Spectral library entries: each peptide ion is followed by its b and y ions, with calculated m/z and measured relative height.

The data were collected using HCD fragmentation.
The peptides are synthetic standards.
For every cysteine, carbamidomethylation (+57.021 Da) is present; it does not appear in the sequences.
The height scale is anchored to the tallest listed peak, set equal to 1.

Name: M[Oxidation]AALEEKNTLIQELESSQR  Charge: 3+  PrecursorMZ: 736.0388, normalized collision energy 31
175.119 / 0.384 <y1>, 219.080 / 0.724 <b2>, 290.117 / 0.537 <b3>, 390.210 / 0.199 <y3>, 403.201 / 0.151 <b4>,
477.242 / 0.649 <y4>, 502.740 / 0.316 <b9^2>, 532.244 / 0.070 <b5>, 545.280 / 0.204 <y9^2>, 559.282 / 0.066 <b10^2>,
606.284 / 0.937 <y5>, 661.286 / 0.068 <b6>, 719.368 / 0.942 <y6>, 744.374 / 0.066 <b13^2>, 789.381 / 0.068 <b7>,
837.936 / 0.081 <y14^2>, 848.411 / 0.946 <y7>, 902.458 / 0.200 <y15^2>, 959.000 / 0.177 <y16^2>, 976.469 / 1.000 <y8>,
994.518 / 0.262 <y17^2>, 1004.472 / 0.281 <b9>, 1030.037 / 0.091 <y18^2>, 1089.553 / 0.426 <y9>, 1117.556 / 0.348 <b10>,
1230.640 / 0.227 <b11>

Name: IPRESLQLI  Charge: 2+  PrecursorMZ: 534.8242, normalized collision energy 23
132.102 / 0.093 <y1>, 211.144 / 0.010 <b2>, 245.186 / 0.544 <y2>, 373.245 / 0.040 <y3>, 412.735 / 0.503 <b7^2>,
469.277 / 0.366 <b8^2>, 478.282 / 0.083 <y8^2>, 583.320 / 0.024 <b5>, 696.404 / 0.122 <b6>, 824.462 / 1.000 <b7>,
858.504 / 0.019 <y7>, 937.547 / 0.169 <b8>, 955.557 / 0.068 <y8>

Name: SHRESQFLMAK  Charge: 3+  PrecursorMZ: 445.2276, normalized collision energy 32
147.113 / 0.829 <y1>, 191.103 / 0.044 <b3^2>, 218.150 / 0.595 <y2>, 225.098 / 0.247 <b2>, 255.625 / 0.148 <b4^2>,
299.141 / 0.149 <b5^2>, 349.190 / 0.434 <y3>, 363.170 / 0.658 <b6^2>, 381.199 / 0.066 <b3>, 436.704 / 1.000 <b7^2>,
462.274 / 0.302 <y4>, 477.242 / 0.013 <y8^2>, 493.246 / 0.520 <b8^2>, 510.242 / 0.066 <b4>, 555.292 / 0.247 <y9^2>,
558.766 / 0.060 <b9^2>, 594.285 / 0.013 <b10^2>, 597.274 / 0.181 <b5>, 609.343 / 0.230 <y5>, 623.822 / 0.094 <y10^2>,
725.333 / 0.427 <b6>, 737.401 / 0.014 <y6>, 824.433 / 0.021 <y7>, 872.401 / 0.406 <b7>, 985.485 / 0.217 <b8>,
1116.526 / 0.019 <b9>

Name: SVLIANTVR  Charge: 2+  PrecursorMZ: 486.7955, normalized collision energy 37
175.119 / 0.214 <y1>, 187.108 / 0.676 <b2>, 274.187 / 0.044 <y2>, 300.192 / 0.199 <b3>, 337.203 / 0.003 <y6^2>,
375.235 / 0.045 <y3>, 413.276 / 0.006 <b4>, 489.278 / 0.170 <y4>, 560.315 / 1.000 <y5>, 673.399 / 0.594 <y6>,
786.483 / 0.569 <y7>, 885.552 / 0.003 <y8>

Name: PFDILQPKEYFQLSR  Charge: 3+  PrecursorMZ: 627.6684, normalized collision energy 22
175.119 / 0.020 <y1>, 245.128 / 0.345 <b2>, 262.151 / 0.024 <y2>, 325.685 / 0.009 <y5^2>, 360.155 / 0.188 <b3>,
375.235 / 0.031 <y3>, 407.216 / 0.012 <y6^2>, 470.269 / 0.015 <b8^2>, 473.239 / 0.121 <b4>, 503.294 / 0.042 <y4>,
534.790 / 0.061 <b9^2>, 584.311 / 0.324 <y9^2>, 586.324 / 0.093 <b5>, 616.322 / 0.040 <b10^2>, 648.341 / 0.111 <y10^2>,
650.362 / 0.055 <y5>, 689.856 / 0.006 <b11^2>, 704.883 / 0.255 <y11^2>, 714.382 / 0.115 <b6>, 753.885 / 0.011 <b12^2>,
761.425 / 0.176 <y12^2>, 810.427 / 0.025 <b13^2>, 811.435 / 0.016 <b7>, 813.425 / 0.057 <y6>, 818.938 / 1.000 <y13^2>,
892.473 / 0.452 <y14^2>, 939.530 / 0.008 <b8>, 942.468 / 0.065 <y7>, 1070.563 / 0.008 <y8>, 1167.616 / 0.071 <y9>,
1295.674 / 0.008 <y10>

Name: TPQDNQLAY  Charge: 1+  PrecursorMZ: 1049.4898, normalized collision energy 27
182.081 / 0.013 <y1>, 199.108 / 0.063 <b2>, 253.118 / 0.011 <y2>, 327.166 / 0.077 <b3>, 366.202 / 0.007 <y3>,
442.193 / 0.301 <b4>, 494.261 / 0.028 <y4>, 556.236 / 0.456 <b5>, 608.304 / 0.026 <y5>, 684.295 / 1.000 <b6>,
723.331 / 0.013 <y6>, 797.379 / 0.771 <b7>, 851.389 / 0.431 <y7>, 868.416 / 0.517 <b8>, 948.442 / 0.180 <y8>

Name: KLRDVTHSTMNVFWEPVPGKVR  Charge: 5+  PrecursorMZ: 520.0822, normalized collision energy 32
175.119 / 0.185 <y1>, 186.124 / 0.043 <y5^3>, 219.147 / 0.029 <y6^3>, 242.186 / 0.021 <b2>, 251.497 / 0.014 <y7^3>,
257.161 / 0.012 <b4^2>, 274.187 / 0.030 <y2>, 278.682 / 0.455 <y5^2>, 313.179 / 0.011 <b8^3>, 346.861 / 0.026 <b9^3>,
376.742 / 0.276 <y7^2>, 405.561 / 0.025 <y10^3>, 425.748 / 0.076 <b7^2>, 428.556 / 0.084 <b11^3>, 441.264 / 0.042 <y8^2>,
459.304 / 0.090 <y4>, 469.264 / 0.086 <b8^2>, 519.788 / 0.241 <b9^2>, 520.278 / 0.698 <y13^3>, 534.303 / 0.175 <y9^2>,
556.357 / 0.903 <y5>, 585.308 / 0.208 <b10^2>, 607.838 / 0.118 <y10^2>, 642.330 / 1.000 <b11^2>, 655.425 / 0.043 <y6>,
691.864 / 0.503 <b12^2>, 752.478 / 0.650 <y7>, 765.398 / 0.124 <b13^2>, 850.489 / 0.034 <b7>, 858.438 / 0.033 <b14^2>,
881.520 / 0.075 <y8>

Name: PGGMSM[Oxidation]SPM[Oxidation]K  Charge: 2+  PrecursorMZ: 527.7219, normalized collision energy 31
147.113 / 0.276 <y1>, 155.081 / 0.472 <b2>, 212.103 / 0.348 <b3>, 343.143 / 0.165 <b4>, 391.201 / 0.226 <y3>,
478.233 / 0.104 <y4>, 664.243 / 0.102 <b7>, 712.300 / 0.525 <y6>, 900.362 / 0.364 <y8>, 908.331 / 0.061 <b9>,
957.384 / 1.000 <y9>

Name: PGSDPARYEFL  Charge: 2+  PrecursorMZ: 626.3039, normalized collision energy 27
132.102 / 0.068 <y1>, 155.081 / 0.141 <b2>, 242.114 / 0.107 <b3>, 279.170 / 0.173 <y2>, 341.169 / 0.011 <b7^2>,
357.140 / 0.923 <b4>, 408.213 / 0.006 <y3>, 422.701 / 0.022 <b8^2>, 448.237 / 0.023 <y7^2>, 454.193 / 0.006 <b5>,
487.222 / 0.309 <b9^2>, 505.751 / 0.002 <y8^2>, 525.230 / 0.007 <b6>, 560.757 / 0.378 <b10^2>, 571.276 / 0.008 <y4>,
577.777 / 0.002 <y10^2>, 681.331 / 0.049 <b7>, 727.377 / 0.021 <y5>, 798.414 / 0.029 <y6>, 844.395 / 0.026 <b8>,
895.467 / 1.000 <y7>, 973.437 / 0.229 <b9>, 1010.494 / 0.074 <y8>, 1097.526 / 0.127 <y9>, 1120.506 / 0.082 <b10>,
1154.548 / 0.236 <y10>

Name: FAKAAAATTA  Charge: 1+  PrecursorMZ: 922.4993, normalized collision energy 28
219.113 / 0.058 <b2>, 347.208 / 0.176 <b3>, 418.245 / 0.555 <b4>, 489.282 / 0.778 <b5>, 560.319 / 0.938 <b6>,
576.299 / 0.102 <y7>, 631.356 / 1.000 <b7>, 704.394 / 0.323 <y8>, 732.404 / 0.649 <b8>, 833.452 / 0.676 <b9>

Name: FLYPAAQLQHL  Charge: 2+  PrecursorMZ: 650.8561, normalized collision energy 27
132.102 / 0.007 <y1>, 261.160 / 0.591 <b2>, 269.161 / 0.040 <y2>, 397.219 / 0.018 <y3>, 424.223 / 0.104 <b3>,
439.248 / 0.491 <y8^2>, 510.303 / 0.035 <y4>, 520.780 / 0.477 <y9^2>, 521.276 / 0.173 <b4>, 638.362 / 0.037 <y5>,
709.399 / 0.072 <y6>, 780.436 / 0.101 <y7>, 877.489 / 1.000 <y8>, 1040.552 / 0.245 <y9>, 1153.636 / 0.011 <y10>

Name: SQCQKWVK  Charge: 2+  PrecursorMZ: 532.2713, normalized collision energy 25
147.113 / 1.000 <y1>, 216.098 / 0.546 <b2>, 246.181 / 0.258 <y2>, 376.129 / 0.118 <b3>, 409.684 / 0.051 <b6^2>,
424.726 / 0.258 <y6^2>, 432.261 / 0.218 <y3>, 459.219 / 0.052 <b7^2>, 488.755 / 0.167 <y7^2>, 504.187 / 0.063 <b4>,
560.355 / 0.156 <y4>, 632.282 / 0.115 <b5>, 688.414 / 0.184 <y5>, 818.361 / 0.325 <b6>, 848.445 / 0.907 <y6>,
917.430 / 0.619 <b7>

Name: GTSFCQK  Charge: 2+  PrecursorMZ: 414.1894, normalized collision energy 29
147.113 / 0.976 <y1>, 159.076 / 0.878 <b2>, 275.171 / 0.381 <y2>, 435.202 / 1.000 <y3>, 582.270 / 0.333 <y4>,
669.302 / 0.563 <y5>

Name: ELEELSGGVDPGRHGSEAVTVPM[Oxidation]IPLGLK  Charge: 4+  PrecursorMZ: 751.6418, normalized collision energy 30
147.113 / 0.100 <y1>, 243.134 / 0.120 <b2>, 260.197 / 0.021 <y2>, 317.218 / 0.034 <y3>, 372.177 / 0.078 <b3>,
442.767 / 1.000 <y8^2>, 492.302 / 0.045 <y9^2>, 501.219 / 0.045 <b4>, 527.355 / 0.237 <y5>, 614.303 / 0.049 <b5>,
640.439 / 0.082 <y6>, 674.324 / 0.030 <b20^3>, 701.335 / 0.061 <b6>, 787.475 / 0.052 <y7>, 884.527 / 0.702 <y8>,
910.924 / 0.063 <b18^2>, 915.457 / 0.035 <b27^3>, 960.458 / 0.076 <b19^2>, 1010.982 / 0.108 <b20^2>, 1029.474 / 0.078 <b10>,
1084.643 / 0.048 <y10>